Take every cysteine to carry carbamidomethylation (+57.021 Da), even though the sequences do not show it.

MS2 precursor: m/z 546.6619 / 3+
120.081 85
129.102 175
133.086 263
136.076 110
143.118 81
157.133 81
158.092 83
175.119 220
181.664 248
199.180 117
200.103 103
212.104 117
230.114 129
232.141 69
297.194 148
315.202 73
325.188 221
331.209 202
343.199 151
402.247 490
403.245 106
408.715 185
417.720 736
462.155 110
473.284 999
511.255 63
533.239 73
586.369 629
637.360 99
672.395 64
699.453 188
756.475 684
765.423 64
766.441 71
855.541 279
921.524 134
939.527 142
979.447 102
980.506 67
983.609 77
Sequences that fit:
1. AGTIIGAAQVGLLAAVGR | 0.99
Mods: none
Formula: C72H128N22O21
Calculated mass: 1636.9624 Da
Precursor error: +0.9 ppm
Bonds covered: 12 of 17
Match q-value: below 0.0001
Protein's organism: Mycobacterium tuberculosis
Neutral mass: 1636.964 Da
Residues whose order the peaks leave open: A1-T3, I5-A8
Fragment ions:
y1-NH3: 158.092
y1: 175.119
internal AQ: 200.103
b3-H2O: 212.104
b3: 230.114
y2: 232.141
a4: 315.202
b4-H2O: 325.188
y3: 331.209
b4: 343.199
y4: 402.247
y5: 473.284
y6: 586.369
y7: 699.453
y8: 756.475
b9-H2O: 765.423
y9: 855.541
b11-H2O: 921.524
b11: 939.527
y10: 983.609

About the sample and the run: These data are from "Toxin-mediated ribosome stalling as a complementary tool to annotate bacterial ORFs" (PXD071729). The specimen is from Mycobacterium tuberculosis H37Rv. The proteins had been digested by trypsin. Data acquired on Orbitrap Eclipse.